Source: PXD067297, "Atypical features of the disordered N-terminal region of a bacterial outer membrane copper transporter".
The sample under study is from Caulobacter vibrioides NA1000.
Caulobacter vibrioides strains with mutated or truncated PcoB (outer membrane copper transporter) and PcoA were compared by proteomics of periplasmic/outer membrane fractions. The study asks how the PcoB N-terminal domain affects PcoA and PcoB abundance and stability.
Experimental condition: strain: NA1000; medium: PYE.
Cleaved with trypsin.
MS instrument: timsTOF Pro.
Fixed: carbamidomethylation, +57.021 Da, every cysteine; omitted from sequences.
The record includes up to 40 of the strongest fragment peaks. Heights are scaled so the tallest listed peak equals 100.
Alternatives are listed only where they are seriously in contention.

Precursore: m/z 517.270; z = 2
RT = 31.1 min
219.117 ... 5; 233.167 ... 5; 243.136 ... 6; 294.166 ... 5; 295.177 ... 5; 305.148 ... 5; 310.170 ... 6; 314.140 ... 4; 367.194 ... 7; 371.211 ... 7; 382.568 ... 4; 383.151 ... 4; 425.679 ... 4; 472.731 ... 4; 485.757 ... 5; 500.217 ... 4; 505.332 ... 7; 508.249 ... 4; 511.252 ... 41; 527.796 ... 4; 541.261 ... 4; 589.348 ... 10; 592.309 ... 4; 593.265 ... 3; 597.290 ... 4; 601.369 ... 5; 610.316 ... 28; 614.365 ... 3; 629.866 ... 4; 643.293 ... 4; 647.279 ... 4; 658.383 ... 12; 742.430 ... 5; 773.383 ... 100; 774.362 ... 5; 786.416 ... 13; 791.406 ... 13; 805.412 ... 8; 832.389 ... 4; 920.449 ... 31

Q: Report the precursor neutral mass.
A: In daltons, 1032.525, from (m/z − 1.00728) × 2.

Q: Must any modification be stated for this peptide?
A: No, none.

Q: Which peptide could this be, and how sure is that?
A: LFYVSGGYK (0.99)

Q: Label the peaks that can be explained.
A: {"233.167": "a2", "367.194": "y3", "511.252": "y5", "592.309": "b5-H2O", "610.316": "b5", "773.383": "y7", "920.449": "y8"}

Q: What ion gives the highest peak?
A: The peak at m/z 773.383 comes from y7, that is, the last 7 residues (YVSGGYK), charge 1+.

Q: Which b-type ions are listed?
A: b5.